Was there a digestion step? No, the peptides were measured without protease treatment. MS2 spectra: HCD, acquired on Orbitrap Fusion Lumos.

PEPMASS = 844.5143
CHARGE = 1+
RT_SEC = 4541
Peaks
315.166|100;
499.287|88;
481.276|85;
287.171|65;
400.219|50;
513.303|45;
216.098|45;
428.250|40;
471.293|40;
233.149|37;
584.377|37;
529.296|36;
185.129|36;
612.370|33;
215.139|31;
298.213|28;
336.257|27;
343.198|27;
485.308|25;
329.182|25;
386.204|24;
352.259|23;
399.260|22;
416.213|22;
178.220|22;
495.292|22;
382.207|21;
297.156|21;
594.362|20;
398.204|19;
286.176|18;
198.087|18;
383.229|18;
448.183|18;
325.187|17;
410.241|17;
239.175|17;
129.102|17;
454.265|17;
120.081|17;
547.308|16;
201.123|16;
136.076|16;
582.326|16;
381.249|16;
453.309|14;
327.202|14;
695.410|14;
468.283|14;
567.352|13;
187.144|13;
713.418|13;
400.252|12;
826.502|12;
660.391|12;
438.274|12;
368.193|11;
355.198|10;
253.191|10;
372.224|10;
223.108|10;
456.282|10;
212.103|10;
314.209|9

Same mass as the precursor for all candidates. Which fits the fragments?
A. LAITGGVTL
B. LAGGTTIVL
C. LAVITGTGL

Selected: A, LAITGGVTL. How many b and y ions match? 10 for A, 4 for B and 3 for C.

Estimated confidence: 0.99
Ions assigned:
  233.149 y2
  547.308 y6
  660.391 y7
  185.129 b2
  298.213 b3
  399.260 b4
  456.282 b5
  513.303 b6
  612.370 b7
  713.418 b8
  215.139 y2-H2O
  314.209 y3-H2O
  428.250 y5-H2O
  529.296 y6-H2O
  381.249 b4-H2O
  438.274 b5-H2O
  495.292 b6-H2O
  594.362 b7-H2O
  695.410 b8-H2O
  485.308 a6
  584.377 a7
  826.502 p-H2O
  198.087 int(TGG-H2O)
  216.098 int(TGG)
  286.176 int(AIT)
  315.166 int(TGGV)
  329.182 int(ITGG)
  343.198 int(AITG)